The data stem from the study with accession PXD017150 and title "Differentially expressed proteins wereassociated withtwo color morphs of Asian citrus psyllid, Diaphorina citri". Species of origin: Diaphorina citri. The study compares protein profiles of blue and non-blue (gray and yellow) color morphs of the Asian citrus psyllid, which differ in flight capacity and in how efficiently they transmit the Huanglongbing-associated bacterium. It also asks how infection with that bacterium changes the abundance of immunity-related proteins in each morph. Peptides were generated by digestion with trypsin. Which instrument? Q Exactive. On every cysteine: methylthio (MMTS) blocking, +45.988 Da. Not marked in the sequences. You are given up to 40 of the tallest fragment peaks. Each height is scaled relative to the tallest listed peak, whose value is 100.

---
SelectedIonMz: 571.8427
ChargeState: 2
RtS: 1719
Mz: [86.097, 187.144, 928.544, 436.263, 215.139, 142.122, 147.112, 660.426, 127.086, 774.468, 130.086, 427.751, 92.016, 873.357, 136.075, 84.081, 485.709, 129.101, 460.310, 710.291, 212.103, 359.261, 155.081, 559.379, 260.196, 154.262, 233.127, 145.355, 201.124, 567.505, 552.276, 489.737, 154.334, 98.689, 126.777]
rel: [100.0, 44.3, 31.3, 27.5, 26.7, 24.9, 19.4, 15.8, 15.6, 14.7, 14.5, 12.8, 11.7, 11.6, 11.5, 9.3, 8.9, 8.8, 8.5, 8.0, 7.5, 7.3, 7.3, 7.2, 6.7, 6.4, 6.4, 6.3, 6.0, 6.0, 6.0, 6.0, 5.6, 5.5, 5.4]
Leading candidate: ITGPNTVTVIK
Confidence: firm, 99%
PTMs: none; Formula: C51H91N13O16; Matched intensity: 75%; Bond coverage: 9 of 10; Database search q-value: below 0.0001; Taxon: Diaphorina citri; Neutral mass: 1141.671 Da
Assignments:
147.112: y1
260.196: y2
359.261: y3
460.310: y4
559.379: y5
660.426: y6
774.468: y7
436.263: y8(2+)
928.544: y9
215.139: b2
129.101: y1-18
130.086: y1-17
427.751: y8-17(2+)
187.144: a2
127.086: int(GP-28)
155.081: int(GP)
201.124: int(TV)
212.103: int(PN)
84.081: imm(K-17)
86.097: imm(L/I)